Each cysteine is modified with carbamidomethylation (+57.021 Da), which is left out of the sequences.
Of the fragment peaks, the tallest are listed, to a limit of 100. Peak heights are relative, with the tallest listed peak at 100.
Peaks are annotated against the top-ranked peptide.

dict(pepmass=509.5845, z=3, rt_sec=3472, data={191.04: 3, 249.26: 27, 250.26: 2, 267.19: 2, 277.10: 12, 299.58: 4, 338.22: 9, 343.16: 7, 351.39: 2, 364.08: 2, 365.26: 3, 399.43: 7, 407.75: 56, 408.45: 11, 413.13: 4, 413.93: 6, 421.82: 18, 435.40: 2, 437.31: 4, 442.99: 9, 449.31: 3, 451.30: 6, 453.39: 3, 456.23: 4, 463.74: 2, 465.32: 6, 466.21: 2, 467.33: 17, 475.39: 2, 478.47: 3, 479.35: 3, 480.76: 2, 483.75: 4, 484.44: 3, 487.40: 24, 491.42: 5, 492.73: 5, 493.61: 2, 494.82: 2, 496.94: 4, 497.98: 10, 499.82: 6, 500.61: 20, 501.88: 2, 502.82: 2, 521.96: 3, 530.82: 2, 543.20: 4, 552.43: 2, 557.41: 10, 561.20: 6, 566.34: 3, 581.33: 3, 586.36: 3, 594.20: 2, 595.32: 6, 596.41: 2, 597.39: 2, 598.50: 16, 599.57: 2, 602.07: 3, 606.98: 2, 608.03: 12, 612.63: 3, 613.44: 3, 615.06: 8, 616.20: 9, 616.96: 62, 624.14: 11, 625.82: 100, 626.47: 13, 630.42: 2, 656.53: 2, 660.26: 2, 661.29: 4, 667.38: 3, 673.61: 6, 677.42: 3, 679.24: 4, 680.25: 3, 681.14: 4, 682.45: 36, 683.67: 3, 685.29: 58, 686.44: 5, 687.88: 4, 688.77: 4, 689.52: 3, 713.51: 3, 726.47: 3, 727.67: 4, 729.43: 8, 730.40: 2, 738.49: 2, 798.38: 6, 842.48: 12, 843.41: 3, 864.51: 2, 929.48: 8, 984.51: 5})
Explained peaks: 338.22 (y3), 467.33 (y4), 598.50 (y5), 685.29 (y6), 343.16 (y6^2), 798.38 (y7), 984.51 (y8), 625.82 (y10^2), 682.45 (y11^2), 277.10 (b2), 543.20 (b4), 729.43 (b5), 842.48 (b6), 421.82 (b6^2), 929.48 (b7), 595.32 (b9^2), 624.14 (b10^2), 687.88 (b11^2), 581.33 (y5-NH3), 616.96 (y10-H2O^2), 615.06 (b10-H2O^2), 249.26 (a2), 599.57 (y5 13C), 686.44 (y6 13C), 730.40 (b5 13C), 843.41 (b6 13C)
Sequence: YLEHWLSMEGQK[Label:13C(6)] 0.99
Elemental formula: C63[13C]6H101N17O20S
Calculated monoisotopic mass: 1525.7331 Da
Precursor error: -0.9 ppm
Backbone bonds with an ion: 10 of 11
Protein: Phosphoenolpyruvate carboxykinase [GTP], mitochondrial (Pck2, Q8BH04)
Order not fixed by the main ion series: E3-H4

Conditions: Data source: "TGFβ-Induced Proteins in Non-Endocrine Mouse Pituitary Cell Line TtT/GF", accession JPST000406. The sample originates from Mus musculus. Sample details: strain: TtT/GF; material: cultured cells; silac mix: vehicle (light) and TGFβ (heavy); fraction: fraction 8. Digested with trypsin. MS used: LTQ Orbitrap. Fragment tolerance: 0.5 m/z.